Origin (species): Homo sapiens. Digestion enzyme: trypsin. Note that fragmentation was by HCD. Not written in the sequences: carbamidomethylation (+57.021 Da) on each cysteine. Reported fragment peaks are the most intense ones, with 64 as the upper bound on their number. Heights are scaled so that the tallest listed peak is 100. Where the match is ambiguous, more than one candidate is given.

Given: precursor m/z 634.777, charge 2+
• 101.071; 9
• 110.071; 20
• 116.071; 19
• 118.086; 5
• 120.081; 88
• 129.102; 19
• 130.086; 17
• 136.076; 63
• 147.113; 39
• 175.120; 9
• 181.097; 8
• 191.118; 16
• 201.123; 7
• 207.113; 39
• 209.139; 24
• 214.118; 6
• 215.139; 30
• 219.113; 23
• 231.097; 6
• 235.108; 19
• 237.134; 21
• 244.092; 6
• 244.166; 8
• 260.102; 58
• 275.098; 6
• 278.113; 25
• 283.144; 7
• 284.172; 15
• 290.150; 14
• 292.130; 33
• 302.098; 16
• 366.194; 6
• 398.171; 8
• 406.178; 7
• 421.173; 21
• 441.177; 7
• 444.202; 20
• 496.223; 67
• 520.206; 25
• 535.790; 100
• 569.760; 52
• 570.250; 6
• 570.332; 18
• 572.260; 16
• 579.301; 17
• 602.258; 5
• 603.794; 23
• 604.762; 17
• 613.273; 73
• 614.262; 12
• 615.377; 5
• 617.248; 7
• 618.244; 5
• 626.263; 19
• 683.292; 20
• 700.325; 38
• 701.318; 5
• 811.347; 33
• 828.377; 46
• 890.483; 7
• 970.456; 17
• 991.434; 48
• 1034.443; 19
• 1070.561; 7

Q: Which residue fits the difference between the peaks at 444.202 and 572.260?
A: The step is 128.058; glutamine (Q) has residue mass 128.059 and matches it.

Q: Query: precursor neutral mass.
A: The value is 1267.539 Da, the product of (m/z − 1.00728) and 2.

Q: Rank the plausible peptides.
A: [+43.0058]-SFYQQQCHK, probability 0.99

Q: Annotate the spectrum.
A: 120.081 -> Imm-F; 496.223 -> y7++; 136.076 -> Imm-Y; 260.102 -> b2-H2O; 569.760 -> y8++; 991.434 -> y7; 828.377 -> y6; 147.113 -> y1; 700.325 -> y5; 811.347 -> y6-NH3; 292.130 -> internal YQ; 278.113 -> b2; 110.071 -> Imm-H; 444.202 -> y3; 683.292 -> y5-NH3; 626.263 -> parent-NH3++; 129.102 -> y1-H2O; 130.086 -> y1-NH3; 572.260 -> y4; 284.172 -> y2; 101.071 -> Imm-Q; 441.177 -> b3; 406.178 -> y6-NH3++

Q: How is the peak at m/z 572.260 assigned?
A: mz=572.260; ion=y4; description=the last 4 residues (QCHK), charge 1+